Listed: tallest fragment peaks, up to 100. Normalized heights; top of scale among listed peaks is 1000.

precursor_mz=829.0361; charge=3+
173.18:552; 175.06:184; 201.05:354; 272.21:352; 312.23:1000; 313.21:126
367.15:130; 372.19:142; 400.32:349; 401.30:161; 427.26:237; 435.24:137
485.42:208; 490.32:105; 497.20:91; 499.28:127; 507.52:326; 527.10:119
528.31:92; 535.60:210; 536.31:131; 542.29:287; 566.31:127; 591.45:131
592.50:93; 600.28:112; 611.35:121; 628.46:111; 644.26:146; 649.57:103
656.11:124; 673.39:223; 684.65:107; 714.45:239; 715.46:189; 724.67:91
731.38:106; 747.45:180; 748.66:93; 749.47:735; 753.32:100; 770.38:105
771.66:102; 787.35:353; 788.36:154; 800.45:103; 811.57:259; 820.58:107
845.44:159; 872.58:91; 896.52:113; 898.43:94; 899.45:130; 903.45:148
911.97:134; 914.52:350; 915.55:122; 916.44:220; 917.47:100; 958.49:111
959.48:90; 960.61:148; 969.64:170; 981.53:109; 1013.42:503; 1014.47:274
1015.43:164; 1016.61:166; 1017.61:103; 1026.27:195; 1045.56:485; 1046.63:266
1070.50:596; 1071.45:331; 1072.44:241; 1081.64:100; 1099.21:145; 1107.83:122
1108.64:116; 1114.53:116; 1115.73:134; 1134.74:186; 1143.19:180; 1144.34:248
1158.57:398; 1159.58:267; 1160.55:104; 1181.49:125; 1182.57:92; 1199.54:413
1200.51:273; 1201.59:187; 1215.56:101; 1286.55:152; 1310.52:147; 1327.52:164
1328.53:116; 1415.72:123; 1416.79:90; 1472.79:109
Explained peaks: 173.18 = a2 | 175.06 = y1 | 201.05 = b2 | 272.21 = b3 | 312.23 = y2 | 427.26 = y3 | 435.24 = b4 | 507.52 = y8++ | 542.29 = y4 | 600.28 = y10++ | 673.39 = y5 | 770.38 = y6-NH3 | 787.35 = y6 | 788.36 = y6 isotope | 800.45 = b7 | 896.52 = b8-H2O | 911.97 = y15++ | 914.52 = b8 | 915.55 = b8 isotope | 916.44 = y7 | 917.47 = y7 isotope | 969.64 = y16++ | 1013.42 = y8 | 1014.47 = y8 isotope | 1026.27 = y17++ | 1045.56 = b9 | 1046.63 = b9 isotope | 1070.50 = y9 | 1071.45 = y9 isotope | 1107.83 = y18++ | 1143.19 = y19++ | 1158.57 = b10 | 1159.58 = b10 isotope | 1199.54 = y10 or y20++ | 1327.52 = y11 | 1328.53 = y11 isotope | 1415.72 = b12 | 1416.79 = b12 isotope | 1472.79 = b13
Proposed sequence: SLAYIDHNMLQEGPENMDDHR
Match confidence: 0.99
Formula: C103H157N31O37S2; Precursor mass error: +2.7 ppm; Share of listed intensity explained: 53%; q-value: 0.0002

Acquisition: The digesting enzyme was trypsin. Precursors were fragmented using HCD; instrument: Orbitrap Fusion Lumos. Fragment masses are of low resolution, good to about 0.5 m/z.